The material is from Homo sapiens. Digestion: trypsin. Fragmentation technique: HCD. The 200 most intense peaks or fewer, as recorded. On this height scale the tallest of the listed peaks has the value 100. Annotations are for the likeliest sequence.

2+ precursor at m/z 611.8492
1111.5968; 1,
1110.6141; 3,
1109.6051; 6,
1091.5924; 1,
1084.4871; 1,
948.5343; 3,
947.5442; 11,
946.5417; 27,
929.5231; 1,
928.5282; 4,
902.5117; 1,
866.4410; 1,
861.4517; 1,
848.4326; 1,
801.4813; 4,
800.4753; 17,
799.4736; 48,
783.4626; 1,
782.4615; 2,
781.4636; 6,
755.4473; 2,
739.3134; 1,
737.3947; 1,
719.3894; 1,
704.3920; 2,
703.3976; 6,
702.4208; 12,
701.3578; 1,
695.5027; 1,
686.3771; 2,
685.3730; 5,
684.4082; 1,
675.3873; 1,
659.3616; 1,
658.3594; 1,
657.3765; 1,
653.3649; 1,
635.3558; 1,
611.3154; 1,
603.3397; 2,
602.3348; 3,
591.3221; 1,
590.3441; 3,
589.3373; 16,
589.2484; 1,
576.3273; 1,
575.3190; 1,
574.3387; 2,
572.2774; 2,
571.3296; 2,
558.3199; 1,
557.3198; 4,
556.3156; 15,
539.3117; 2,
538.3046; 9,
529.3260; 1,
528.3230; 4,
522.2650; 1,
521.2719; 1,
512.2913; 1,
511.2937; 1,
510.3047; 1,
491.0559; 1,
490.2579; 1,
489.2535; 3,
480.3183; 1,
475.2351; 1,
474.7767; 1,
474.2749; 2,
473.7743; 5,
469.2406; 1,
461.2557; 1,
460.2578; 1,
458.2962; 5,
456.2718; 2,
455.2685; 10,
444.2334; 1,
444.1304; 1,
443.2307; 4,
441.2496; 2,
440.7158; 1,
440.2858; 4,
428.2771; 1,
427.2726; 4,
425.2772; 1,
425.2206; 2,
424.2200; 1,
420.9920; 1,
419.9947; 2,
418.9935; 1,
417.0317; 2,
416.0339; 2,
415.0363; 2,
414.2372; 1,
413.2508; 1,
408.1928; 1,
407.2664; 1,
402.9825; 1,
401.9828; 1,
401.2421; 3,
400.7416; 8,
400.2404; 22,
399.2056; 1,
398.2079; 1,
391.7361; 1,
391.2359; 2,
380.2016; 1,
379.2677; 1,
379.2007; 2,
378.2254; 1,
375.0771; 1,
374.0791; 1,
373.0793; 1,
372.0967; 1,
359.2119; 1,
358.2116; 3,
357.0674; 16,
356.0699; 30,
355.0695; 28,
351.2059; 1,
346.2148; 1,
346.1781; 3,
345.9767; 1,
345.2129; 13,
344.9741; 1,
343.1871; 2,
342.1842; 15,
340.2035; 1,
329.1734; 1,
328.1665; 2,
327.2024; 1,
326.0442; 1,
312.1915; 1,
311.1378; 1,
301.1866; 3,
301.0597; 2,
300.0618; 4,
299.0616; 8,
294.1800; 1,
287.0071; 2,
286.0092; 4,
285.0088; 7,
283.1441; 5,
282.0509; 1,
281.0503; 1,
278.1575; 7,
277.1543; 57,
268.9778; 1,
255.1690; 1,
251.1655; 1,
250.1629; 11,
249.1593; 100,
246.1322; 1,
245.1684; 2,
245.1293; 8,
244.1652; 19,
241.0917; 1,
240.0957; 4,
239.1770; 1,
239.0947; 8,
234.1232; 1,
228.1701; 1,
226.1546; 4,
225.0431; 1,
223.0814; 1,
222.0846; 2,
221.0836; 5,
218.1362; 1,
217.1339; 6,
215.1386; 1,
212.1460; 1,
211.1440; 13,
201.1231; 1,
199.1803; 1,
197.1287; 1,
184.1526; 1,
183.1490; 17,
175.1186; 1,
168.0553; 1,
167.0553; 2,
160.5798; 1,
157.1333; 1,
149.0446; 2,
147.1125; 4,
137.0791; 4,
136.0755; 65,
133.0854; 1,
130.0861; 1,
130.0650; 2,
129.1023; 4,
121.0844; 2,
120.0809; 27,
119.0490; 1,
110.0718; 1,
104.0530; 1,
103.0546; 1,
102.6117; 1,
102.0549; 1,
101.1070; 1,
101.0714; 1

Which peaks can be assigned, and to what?
147.1125 is y1 +K, 244.1652 is y2 +P, 345.2129 is y3 +T, 458.2962 is y4 +L, 589.3373 is y5 +M, 702.4208 is y6 +I, 799.4736 is y7 +P, 400.2404 is y7++, 946.5417 is y8 +F, 473.7743 is y8++, 1109.6051 is y9 +Y, 277.1543 is b2 +IY, 424.2200 is b3 +F, 521.2719 is b4 +P, 129.1023 is y1-H2O, 130.0861 is y1-NH3, 226.1546 is y2-H2O, 327.2024 is y3-H2O, 440.2858 is y4-H2O, 571.3296 is y5-H2O, 684.4082 is y6-H2O, 781.4636 is y7-H2O, 391.2359 is y7-H2O++, 928.5282 is y8-H2O, 1091.5924 is y9-H2O, 249.1593 is a2, 183.1490 is PI-CO internal, 197.1287 is LT-H2O internal, 211.1440 is PI internal, 215.1386 is LT internal, 217.1339 is FP-CO internal, 245.1293 is FP internal, 283.1441 is YF-CO internal, 294.1800 is LTP-H2O internal, 311.1378 is YF internal, 312.1915 is LTP internal, 328.1665 is MLT-H2O internal, 342.1842 is PIM internal, 346.1781 is MLT internal, 358.2116 is FPI internal, 408.1928 is YFP internal, 443.2307 is MLTP internal, 455.2685 is PIML internal, 489.2535 is FPIM internal, 556.3156 is PIMLT internal, 653.3649 is PIMLTP internal, 101.1070 is imm K, 104.0530 is imm M, 120.0809 is imm F, 136.0755 is imm Y, 121.0844 is imm F 13C, 137.0791 is imm Y 13C, 184.1526 is PI-CO internal 13C, 212.1460 is PI internal 13C, 218.1362 is FP-CO internal 13C, 245.1684 is y2 13C, 246.1322 is FP internal 13C, 250.1629 is a2 13C, 251.1655 is a2 13C2, 278.1575 is b2 13C, 329.1734 is MLT-H2O internal 13C, 343.1871 is PIM internal 13C, 346.2148 is y3 13C, 359.2119 is FPI internal 13C, 391.7361 is y7-H2O++ 13C, 400.7416 is y7++ 13C, 401.2421 is y7++ 13C2, 444.2334 is MLTP internal 13C, 456.2718 is PIML internal 13C, 474.2749 is y8++ 13C, 474.7767 is y8++ 13C2, 490.2579 is FPIM internal 13C, 557.3198 is PIMLT internal 13C, 558.3199 is PIMLT internal 13C2, 590.3441 is y5 13C, 782.4615 is y7-H2O 13C, 783.4626 is y7-H2O 13C2, 800.4753 is y7 13C, 801.4813 is y7 13C2, 929.5231 is y8-H2O 13C, 947.5442 is y8 13C, 1110.6141 is y9 13C

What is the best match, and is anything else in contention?
IYFPIMLTPK, probability 99%

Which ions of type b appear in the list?
b2, b3 and b4.

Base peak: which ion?
The ion observed at m/z 249.1593 is a2. It represents the first 2 residues (IY), charge 1+, minus CO.

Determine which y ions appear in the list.
y1, y2, y3, y4, y5, y6, y7, y8 and y9.